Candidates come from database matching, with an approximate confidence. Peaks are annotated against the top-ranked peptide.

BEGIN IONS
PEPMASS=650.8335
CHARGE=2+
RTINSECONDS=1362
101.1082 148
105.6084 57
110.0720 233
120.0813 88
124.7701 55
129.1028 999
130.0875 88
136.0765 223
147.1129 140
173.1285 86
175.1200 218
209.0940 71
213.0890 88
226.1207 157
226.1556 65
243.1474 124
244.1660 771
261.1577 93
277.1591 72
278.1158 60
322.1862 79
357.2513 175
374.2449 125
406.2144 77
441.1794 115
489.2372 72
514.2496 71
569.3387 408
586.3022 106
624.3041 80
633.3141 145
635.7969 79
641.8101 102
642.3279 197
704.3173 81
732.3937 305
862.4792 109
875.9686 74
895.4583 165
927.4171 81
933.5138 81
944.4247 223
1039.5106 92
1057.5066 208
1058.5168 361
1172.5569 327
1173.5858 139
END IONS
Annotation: [(147.1129, "y1 +K"), (244.1660, "y2 +P"), (357.2513, "y3 +L"), (569.3387, "y5 +PD"), (732.3937, "y6 +Y"), (895.4583, "y7 +Y"), (1058.5168, "y8 +Y"), (1172.5569, "y9 +N"), (243.1474, "b2 +KN"), (406.2144, "b3 +Y"), (944.4247, "b7"), (1057.5066, "b8 +L"), (129.1028, "y1-H2O"), (130.0875, "y1-NH3"), (226.1556, "y2-H2O"), (226.1207, "b2-NH3"), (101.1082, "a1"), (642.3279, "p-NH3++"), (213.0890, "internal-PD"), (278.1158, "internal-NY"), (441.1794, "internal-NYY"), (489.2372, "internal-YPDL"), (136.0765, "immonium Y")]
Top candidate: KNYYYPDLPK
Conf.: confident, 99%
Theoretical neutral mass: 1299.6499 Da
Measured neutral mass: 1299.652 Da
Order not shown by the fragments: P6-D7

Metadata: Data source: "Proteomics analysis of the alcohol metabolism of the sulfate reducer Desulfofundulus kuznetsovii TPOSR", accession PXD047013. Derived from Desulfofundulus sp. TPOSR. The sample: strain: TPOSR (DSM 110707); genome: GCF_011393055.1; material: cells; treatment: lactate (20 mM) as electron donor; time: mid-exponential phase. Protease for the digest: trypsin. Precursors were fragmented using HCD; instrument: Orbitrap Exploris 480.